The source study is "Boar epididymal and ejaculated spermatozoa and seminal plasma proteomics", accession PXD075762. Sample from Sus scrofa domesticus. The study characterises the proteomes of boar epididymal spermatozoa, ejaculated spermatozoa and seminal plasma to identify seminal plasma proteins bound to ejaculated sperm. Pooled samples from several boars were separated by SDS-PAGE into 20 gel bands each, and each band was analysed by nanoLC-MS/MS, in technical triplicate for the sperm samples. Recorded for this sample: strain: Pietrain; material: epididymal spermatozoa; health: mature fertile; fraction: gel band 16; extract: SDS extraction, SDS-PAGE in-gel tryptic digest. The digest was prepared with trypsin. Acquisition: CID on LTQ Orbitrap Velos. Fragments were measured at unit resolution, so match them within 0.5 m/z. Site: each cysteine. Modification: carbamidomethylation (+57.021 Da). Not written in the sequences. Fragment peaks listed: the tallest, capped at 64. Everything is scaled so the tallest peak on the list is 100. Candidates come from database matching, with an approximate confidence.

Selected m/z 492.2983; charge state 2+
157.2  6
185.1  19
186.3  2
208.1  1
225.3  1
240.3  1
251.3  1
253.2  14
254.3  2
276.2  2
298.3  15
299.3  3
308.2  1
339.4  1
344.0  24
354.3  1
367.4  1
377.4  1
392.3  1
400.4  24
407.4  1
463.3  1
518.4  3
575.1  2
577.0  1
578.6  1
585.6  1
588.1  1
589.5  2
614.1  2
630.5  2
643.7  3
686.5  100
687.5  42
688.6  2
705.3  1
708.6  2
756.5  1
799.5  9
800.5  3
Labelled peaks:
- 185.1: b2
- 298.3: b3
- 344.0: y6^2+
- 400.4: y7^2+
- 518.4: y4
- 686.5: y6
- 687.5: y6 isotope
- 799.5: y7
- 800.5: y7 isotope
Possible sequences:
1. LAIPAEITR, 0.99
Elemental formula: C44H78N12O13; Monoisotopic mass: 982.5811 Da; Precursor mass error: +0.9 ppm; Bonds covered: 3 of 8; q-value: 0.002; Termini: one end was not made by the enzyme; Order taken from the database: L1-A2, P4-A5, E6-R9